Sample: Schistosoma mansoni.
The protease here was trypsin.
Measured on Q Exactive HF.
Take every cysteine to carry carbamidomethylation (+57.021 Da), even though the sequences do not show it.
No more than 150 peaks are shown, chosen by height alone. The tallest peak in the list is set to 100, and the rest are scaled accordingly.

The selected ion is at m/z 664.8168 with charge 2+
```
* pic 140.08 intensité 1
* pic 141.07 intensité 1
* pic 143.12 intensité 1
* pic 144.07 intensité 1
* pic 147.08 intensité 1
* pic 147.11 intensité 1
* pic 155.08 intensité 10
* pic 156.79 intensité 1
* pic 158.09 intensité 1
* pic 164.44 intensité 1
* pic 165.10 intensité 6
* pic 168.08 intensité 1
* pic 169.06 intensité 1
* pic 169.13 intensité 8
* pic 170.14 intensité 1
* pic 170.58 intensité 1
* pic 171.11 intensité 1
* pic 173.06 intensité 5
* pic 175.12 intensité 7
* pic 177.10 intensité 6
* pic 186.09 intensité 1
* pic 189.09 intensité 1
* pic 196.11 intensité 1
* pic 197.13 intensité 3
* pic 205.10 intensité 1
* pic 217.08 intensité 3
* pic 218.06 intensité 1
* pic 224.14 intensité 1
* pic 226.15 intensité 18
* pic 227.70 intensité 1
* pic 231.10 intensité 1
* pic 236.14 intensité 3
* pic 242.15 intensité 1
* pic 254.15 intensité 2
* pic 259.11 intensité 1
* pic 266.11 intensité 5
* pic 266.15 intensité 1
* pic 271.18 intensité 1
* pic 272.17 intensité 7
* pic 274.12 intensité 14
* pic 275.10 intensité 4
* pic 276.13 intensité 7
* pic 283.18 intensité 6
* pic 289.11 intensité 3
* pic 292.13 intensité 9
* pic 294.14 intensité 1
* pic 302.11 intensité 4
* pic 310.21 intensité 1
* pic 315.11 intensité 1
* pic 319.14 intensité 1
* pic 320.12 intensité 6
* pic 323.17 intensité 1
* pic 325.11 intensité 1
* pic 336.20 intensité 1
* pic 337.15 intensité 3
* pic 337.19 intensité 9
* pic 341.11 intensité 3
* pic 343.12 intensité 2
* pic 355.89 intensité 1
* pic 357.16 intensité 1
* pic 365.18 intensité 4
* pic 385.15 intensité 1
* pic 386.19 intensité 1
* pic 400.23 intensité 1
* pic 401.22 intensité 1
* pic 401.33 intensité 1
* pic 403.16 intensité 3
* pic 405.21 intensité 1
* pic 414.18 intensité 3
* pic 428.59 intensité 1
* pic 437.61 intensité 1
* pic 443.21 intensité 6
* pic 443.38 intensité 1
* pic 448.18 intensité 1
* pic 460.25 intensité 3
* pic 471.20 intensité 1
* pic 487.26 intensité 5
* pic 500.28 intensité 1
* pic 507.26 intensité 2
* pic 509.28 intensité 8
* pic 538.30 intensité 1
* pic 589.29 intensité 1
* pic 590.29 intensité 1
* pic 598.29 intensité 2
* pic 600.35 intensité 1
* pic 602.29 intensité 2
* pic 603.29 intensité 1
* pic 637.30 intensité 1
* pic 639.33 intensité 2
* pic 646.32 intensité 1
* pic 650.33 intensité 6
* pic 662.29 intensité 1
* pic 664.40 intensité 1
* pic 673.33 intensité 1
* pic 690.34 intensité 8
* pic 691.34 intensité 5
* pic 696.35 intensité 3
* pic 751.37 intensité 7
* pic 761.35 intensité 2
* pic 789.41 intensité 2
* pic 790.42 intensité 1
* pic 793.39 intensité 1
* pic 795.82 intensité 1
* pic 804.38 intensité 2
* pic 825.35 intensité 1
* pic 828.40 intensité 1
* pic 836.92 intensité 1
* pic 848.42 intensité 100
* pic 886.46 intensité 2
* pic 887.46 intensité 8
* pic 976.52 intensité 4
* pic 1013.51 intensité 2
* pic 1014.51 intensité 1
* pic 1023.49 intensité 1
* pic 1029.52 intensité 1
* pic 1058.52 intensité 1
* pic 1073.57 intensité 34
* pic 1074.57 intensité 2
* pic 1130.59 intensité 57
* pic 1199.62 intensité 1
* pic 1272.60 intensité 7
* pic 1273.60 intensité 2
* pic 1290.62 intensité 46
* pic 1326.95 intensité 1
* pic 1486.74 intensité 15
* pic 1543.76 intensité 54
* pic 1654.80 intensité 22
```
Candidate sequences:
#1 QLYVYGPEGM[Oxidation]R | very likely, 90%
PTMs: oxidation on M10; Formula: C59H89N15O18S; Error: -3.0 ppm; Share of listed intensity explained: 5%; Cleavages seen: 5 of 10; Neutral mass: 1327.619 Da; Residues the ladder does not order: Q1-L2, G6-M10
Fragment annotation: 158.09 y1-NH3, 175.12 y1, 224.14 b2-H2O, 242.15 b2, 405.21 b3, 487.26 b4-NH3, 598.29 y6-CH4SO, 650.33 b5-NH3, 662.29 y6, 761.35 y7-CH4SO, 804.38 b7-NH3, 825.35 y7, 1023.49 y9-CH4SO